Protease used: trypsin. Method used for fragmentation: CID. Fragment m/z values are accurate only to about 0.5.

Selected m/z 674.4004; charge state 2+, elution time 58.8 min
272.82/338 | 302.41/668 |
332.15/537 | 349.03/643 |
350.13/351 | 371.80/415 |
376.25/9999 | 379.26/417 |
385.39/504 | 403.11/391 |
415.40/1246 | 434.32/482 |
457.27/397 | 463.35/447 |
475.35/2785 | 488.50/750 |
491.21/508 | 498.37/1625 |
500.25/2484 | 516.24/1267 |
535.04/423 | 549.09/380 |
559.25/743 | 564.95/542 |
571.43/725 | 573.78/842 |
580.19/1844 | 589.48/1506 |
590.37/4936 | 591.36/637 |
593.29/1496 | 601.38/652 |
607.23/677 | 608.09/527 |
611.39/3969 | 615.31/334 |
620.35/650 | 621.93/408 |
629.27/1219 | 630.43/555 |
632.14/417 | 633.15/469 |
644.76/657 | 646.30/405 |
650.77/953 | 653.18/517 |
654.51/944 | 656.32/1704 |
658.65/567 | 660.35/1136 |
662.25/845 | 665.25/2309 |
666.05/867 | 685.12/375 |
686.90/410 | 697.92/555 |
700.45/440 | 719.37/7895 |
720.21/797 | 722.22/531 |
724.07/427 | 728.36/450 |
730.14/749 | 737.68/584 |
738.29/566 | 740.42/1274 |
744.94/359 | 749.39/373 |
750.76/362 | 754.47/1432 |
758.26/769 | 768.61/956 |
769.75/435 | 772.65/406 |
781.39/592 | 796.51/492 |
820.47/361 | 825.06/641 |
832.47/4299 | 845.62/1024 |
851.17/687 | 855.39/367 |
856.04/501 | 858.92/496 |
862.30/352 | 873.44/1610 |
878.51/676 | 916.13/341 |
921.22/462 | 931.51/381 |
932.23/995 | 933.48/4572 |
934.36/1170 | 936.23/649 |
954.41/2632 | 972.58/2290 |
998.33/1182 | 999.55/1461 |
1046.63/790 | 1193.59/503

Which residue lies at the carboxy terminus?
Residue: lysine (K).

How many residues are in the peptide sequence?
Length: 10 residues.

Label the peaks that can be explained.
376.25 [y1], 475.35 [y2], 590.37 [y3], 719.37 [y4], 832.47 [y5], 933.48 [y6], 1046.63 [y7], 516.24 [b5], 629.27 [b6], 873.44 [b8], 972.58 [b9], 457.27 [y2-H2O], 498.37 [b5-H2O], 611.39 [b6-H2O], 740.42 [b7-H2O], 855.39 [b8-H2O], 954.41 [b9-H2O], 601.38 [a6], 665.25 [precursor-H2O²⁺], 591.36 [y3 isotope], 630.43 [b6 isotope], 720.21 [y4 isotope], 934.36 [y6 isotope]

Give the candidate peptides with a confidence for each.
TSLLTLEDVK[TMT6plex]
Match confidence: 99%